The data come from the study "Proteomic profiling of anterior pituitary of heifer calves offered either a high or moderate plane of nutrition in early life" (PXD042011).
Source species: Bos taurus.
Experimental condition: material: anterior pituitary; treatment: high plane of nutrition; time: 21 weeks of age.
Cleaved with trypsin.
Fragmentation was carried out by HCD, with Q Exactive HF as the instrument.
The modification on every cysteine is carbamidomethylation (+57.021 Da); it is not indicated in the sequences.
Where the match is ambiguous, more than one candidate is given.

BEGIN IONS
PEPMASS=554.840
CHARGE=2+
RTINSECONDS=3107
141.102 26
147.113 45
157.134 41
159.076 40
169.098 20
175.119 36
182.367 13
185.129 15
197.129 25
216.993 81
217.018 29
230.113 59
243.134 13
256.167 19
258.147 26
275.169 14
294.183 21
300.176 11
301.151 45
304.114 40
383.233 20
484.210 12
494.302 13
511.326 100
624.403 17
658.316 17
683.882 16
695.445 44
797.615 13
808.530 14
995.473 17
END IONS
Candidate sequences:
1. SAAAIALPPVAK (near certain)
Modifications: none
Bonds covered: 7 of 11
Order not shown by the fragments: S1-A2, P8-A11
Assignments:
y5 511.326
b3 230.113
y1 147.113
b4 301.151
y7 695.445
internal AI-CO 157.134
b2 159.076
internal PV 197.129
internal PPV 294.183
internal AAI 256.167
y6 624.403
internal AI 185.129
y8 808.530
y5-NH3 494.302